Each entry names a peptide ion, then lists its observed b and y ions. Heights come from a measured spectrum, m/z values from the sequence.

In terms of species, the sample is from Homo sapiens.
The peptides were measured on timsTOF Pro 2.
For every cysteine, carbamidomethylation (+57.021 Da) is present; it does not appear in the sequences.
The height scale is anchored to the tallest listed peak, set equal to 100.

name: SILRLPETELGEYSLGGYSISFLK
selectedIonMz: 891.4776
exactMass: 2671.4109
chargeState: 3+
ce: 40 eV
ms2:
- [407.265, 40, "y3"]
- [470.309, 22, "b4"]
- [494.297, 32, "y4"]
- [576.835, 82, "b10²⁺"]
- [583.393, 26, "b5"]
- [586.322, 48, "y11²⁺"]
- [605.346, 72, "b11²⁺"]
- [607.381, 50, "y5"]
- [667.853, 56, "y12²⁺"]
- [669.867, 100, "b12²⁺"]
- [694.413, 32, "y6"]
- [751.398, 47, "b13²⁺"]
- [760.885, 30, "y14²⁺"]
- [794.914, 39, "b14²⁺"]
- [809.488, 47, "b7"]
- [851.457, 22, "b15²⁺"]
- [857.477, 13, "y7"]
- [879.967, 67, "b16²⁺"]
- [908.478, 28, "b17²⁺"]
- [910.536, 28, "b8"]
- [914.498, 45, "y8"]
- [971.520, 51, "y9"]
- [990.010, 33, "b18²⁺"]
- [1033.526, 63, "b19²⁺"]
- [1039.578, 39, "b9"]
- [1084.604, 34, "y10"]
- [1133.584, 4, "b21²⁺"]
- [1152.662, 25, "b10"]
- [1171.636, 16, "y11"]
- [1236.655, 20, "y22²⁺"]
- [1334.699, 9, "y12"]
- [1338.726, 15, "b12"]
- [1463.742, 39, "y13"]
- [1501.790, 22, "b13"]
- [1520.763, 20, "y14"]
- [1588.822, 28, "b14"]

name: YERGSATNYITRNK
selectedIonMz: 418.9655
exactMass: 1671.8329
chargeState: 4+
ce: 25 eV
ms2:
- [383.180, 74, "b7²⁺"]
- [417.257, 44, "y3"]
- [449.214, 15, "b3"]
- [454.751, 53, "y7²⁺"]
- [505.275, 46, "y8²⁺"]
- [506.236, 49, "b4"]
- [518.305, 100, "y4"]
- [540.793, 50, "y9²⁺"]
- [584.309, 32, "y10²⁺"]
- [593.268, 46, "b5"]
- [631.389, 71, "y5"]
- [664.305, 45, "b6"]
- [690.871, 65, "y12²⁺"]
- [765.353, 26, "b7"]
- [794.452, 49, "y6"]
- [879.396, 45, "b8"]
- [908.495, 17, "y7"]

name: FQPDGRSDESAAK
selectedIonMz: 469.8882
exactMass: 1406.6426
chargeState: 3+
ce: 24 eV
ms2:
- [276.134, 46, "b2"]
- [373.187, 16, "b3"]
- [460.725, 90, "y9²⁺"]
- [518.239, 39, "y10²⁺"]
- [566.765, 100, "y11²⁺"]
- [630.794, 46, "y12²⁺"]
- [707.321, 26, "y7"]

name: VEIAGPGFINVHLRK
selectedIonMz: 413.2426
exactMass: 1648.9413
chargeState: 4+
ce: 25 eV
ms2:
- [229.118, 44, "b2"]
- [342.202, 70, "b3"]
- [383.738, 58, "y6²⁺"]
- [413.239, 39, "b4"]
- [440.280, 100, "y7²⁺"]
- [470.261, 39, "b5"]
- [513.814, 75, "y8²⁺"]
- [542.325, 90, "y9²⁺"]
- [553.357, 33, "y4"]
- [590.851, 97, "y10²⁺"]
- [619.362, 70, "y11²⁺"]
- [624.335, 7, "b7"]
- [652.425, 50, "y5"]
- [766.468, 59, "y6"]
- [879.552, 33, "y7"]
- [1083.642, 19, "y9"]

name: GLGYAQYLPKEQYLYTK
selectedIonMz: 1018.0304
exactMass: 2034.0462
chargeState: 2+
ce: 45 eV
ms2:
- [248.160, 20, "y2"]
- [411.224, 68, "y3"]
- [462.235, 55, "b5"]
- [524.308, 44, "y4"]
- [590.293, 68, "b6"]
- [753.357, 46, "b7"]
- [866.441, 64, "b8"]
- [944.472, 100, "y7"]
- [1169.620, 36, "y9"]
- [1282.704, 44, "y10"]
- [1445.767, 28, "y11"]
- [1573.826, 32, "y12"]

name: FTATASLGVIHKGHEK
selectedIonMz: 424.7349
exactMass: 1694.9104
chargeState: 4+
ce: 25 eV
ms2:
- [368.198, 96, "y6²⁺"]
- [424.741, 100, "y7²⁺"]
- [470.236, 58, "y4"]
- [502.785, 83, "y9²⁺"]
- [559.327, 63, "y10²⁺"]
- [598.331, 79, "y5"]
- [638.362, 92, "y12²⁺"]
- [735.390, 56, "y6"]
- [848.451, 69, "b9"]
- [848.474, 57, "y7"]
- [947.542, 59, "y8"]
- [1004.564, 20, "y9"]

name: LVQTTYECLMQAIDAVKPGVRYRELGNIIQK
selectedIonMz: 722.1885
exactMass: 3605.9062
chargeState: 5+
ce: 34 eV
ms2:
- [341.218, 100, "b3"]
- [388.255, 30, "y3"]
- [442.266, 75, "b4"]
- [543.314, 81, "b5"]
- [617.351, 42, "y10²⁺"]
- [672.404, 36, "y6"]
- [695.402, 29, "y11²⁺"]
- [706.377, 30, "b6"]
- [773.447, 35, "y13²⁺"]
- [821.973, 46, "y14²⁺"]
- [835.420, 37, "b7"]
- [886.021, 45, "y15²⁺"]
- [935.555, 63, "y16²⁺"]
- [971.073, 20, "y17²⁺"]
- [995.450, 40, "b8"]
- [1028.587, 10, "y18²⁺"]
- [1085.129, 41, "y19²⁺"]
- [1108.534, 24, "b9"]
- [1109.566, 29, "b20²⁺"]
- [1120.647, 42, "y20²⁺"]
- [1184.677, 31, "y21²⁺"]
- [1239.575, 26, "b10"]
- [1250.197, 52, "y22²⁺"]
- [1306.739, 38, "y23²⁺"]
- [1438.671, 28, "b12"]